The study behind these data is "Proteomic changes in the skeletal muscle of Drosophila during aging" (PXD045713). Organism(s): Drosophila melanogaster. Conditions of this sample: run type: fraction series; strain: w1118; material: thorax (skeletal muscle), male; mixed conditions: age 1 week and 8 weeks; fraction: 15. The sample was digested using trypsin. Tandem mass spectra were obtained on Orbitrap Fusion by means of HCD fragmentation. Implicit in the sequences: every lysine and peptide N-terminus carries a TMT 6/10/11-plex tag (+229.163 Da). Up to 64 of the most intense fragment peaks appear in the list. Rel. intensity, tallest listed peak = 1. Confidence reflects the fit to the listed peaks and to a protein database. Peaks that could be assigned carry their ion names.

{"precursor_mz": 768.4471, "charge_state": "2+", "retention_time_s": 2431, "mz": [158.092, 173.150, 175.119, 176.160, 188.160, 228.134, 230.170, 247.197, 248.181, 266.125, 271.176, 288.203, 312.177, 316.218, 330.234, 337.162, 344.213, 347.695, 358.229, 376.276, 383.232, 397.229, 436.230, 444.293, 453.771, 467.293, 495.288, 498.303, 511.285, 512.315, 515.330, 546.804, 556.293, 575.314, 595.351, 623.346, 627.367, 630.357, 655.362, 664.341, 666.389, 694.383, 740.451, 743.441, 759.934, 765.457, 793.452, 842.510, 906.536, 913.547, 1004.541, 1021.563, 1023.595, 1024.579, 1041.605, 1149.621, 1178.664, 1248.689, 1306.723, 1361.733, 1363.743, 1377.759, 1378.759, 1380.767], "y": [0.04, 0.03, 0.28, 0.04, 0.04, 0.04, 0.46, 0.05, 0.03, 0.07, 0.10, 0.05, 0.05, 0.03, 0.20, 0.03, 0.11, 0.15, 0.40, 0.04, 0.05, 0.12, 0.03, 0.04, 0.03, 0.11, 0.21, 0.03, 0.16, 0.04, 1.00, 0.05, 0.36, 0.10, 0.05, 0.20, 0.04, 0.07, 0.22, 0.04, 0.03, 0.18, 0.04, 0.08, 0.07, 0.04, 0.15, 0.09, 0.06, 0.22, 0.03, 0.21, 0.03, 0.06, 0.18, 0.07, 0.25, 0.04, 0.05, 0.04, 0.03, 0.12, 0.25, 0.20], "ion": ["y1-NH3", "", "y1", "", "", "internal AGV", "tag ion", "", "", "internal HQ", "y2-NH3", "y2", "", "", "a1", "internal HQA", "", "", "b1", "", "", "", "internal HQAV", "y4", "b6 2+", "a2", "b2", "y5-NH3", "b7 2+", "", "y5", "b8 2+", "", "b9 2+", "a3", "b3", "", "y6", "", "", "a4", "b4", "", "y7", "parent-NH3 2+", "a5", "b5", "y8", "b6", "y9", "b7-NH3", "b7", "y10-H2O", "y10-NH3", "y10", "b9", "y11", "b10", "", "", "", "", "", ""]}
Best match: QHQAVLDAGVLR
Assignment confidence: 0.99
Competing matches: n/a
Formula: C64[13C]4H115N20[15N]O19
Theoretical neutral mass: 1534.8783 Da
Share of listed intensity explained: 72%
Bonds covered: 11 of 11
Neutral mass: 1534.880 Da